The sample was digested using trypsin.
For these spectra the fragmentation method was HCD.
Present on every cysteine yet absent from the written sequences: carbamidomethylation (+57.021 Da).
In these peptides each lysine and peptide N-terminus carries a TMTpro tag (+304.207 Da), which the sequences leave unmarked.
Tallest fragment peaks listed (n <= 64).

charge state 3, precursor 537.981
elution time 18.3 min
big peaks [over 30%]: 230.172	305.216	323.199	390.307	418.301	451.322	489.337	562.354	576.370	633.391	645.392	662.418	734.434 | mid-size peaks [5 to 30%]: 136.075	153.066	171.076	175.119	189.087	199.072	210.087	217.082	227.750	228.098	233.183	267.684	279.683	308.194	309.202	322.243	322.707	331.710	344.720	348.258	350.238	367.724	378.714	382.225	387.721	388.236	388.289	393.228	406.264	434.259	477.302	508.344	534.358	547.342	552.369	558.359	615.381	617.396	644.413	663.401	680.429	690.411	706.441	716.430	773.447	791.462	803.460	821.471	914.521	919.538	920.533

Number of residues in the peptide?
The peptide has 9 residues.

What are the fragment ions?
451.32 → y1
508.34 → y2
734.43 → y4
367.72 → y4(2+)
821.47 → y5
434.26 → b1
547.34 → b2
791.46 → b4
716.43 → y4-H2O
803.46 → y5-H2O
406.26 → a1
305.22 → whole tag

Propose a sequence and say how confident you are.
EILMSEPGK (near certain, 98%)

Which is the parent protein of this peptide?
Transient receptor potential cation channel subfamily M member 1 (TRPM1, Q7Z4N2), residues 878 to 886; the same sequence is also encoded elsewhere (other genes: 1).

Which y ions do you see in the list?
y1, y2, y4 and y5.

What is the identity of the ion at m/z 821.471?
m/z 821.471 is y5: the last 5 residues (SEPGK), charge 1+.

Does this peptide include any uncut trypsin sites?
No missed cleavages.